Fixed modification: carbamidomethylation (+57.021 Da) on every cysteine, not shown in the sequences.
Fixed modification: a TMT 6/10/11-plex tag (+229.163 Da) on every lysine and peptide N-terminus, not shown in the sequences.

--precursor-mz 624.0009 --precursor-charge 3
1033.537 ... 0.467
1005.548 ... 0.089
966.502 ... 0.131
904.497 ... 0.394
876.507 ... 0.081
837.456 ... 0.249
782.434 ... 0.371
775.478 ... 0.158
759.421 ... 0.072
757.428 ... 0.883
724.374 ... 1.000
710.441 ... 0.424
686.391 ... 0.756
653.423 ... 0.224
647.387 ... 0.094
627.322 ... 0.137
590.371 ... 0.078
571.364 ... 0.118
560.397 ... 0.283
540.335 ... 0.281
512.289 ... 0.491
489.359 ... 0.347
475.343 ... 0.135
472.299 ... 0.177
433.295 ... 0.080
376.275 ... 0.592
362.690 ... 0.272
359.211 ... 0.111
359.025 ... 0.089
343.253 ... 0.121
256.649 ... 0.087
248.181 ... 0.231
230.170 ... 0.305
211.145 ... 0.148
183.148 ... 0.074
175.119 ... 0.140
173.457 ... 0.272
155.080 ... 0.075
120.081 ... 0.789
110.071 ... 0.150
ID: ELVDAFELPDHVTR (confidence 0.99)
Modifications: only the fixed ones; Theoretical neutral mass: 1868.9835 Da; Mass error: -1.4 ppm; Share of listed intensity explained: 64%; Bond coverage: 11 of 13; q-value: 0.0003; Protein: Acyl-coenzyme A oxidase 2, peroxisomal (ACX2, O65201); Location: 660-673; Protein's organism: Arabidopsis thaliana; Stretches of unproven order: H11-T13
Ion assignments: Imm-H 110.071, Imm-F 120.081, y1 175.119, LP-CO internal 183.148, LP internal 211.145, tag ion 230.170, y4^2 256.649, b1 359.211, y6^2 362.690, b2 472.299, y4 512.289, b3 571.364, y5 627.322, b4 686.391, y6 724.374, b5 757.428, y7 837.456, a6 876.507, b6 904.497, y8 966.502, a7 1005.548, b7 1033.537

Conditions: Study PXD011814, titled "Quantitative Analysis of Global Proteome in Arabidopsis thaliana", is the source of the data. The sample comes from Arabidopsis thaliana. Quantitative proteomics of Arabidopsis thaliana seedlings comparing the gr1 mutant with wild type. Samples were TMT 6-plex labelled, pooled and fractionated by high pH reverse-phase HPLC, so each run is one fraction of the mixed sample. Experimental condition: material: seedling. Proteins were digested with trypsin. These are HCD spectra acquired on Q Exactive.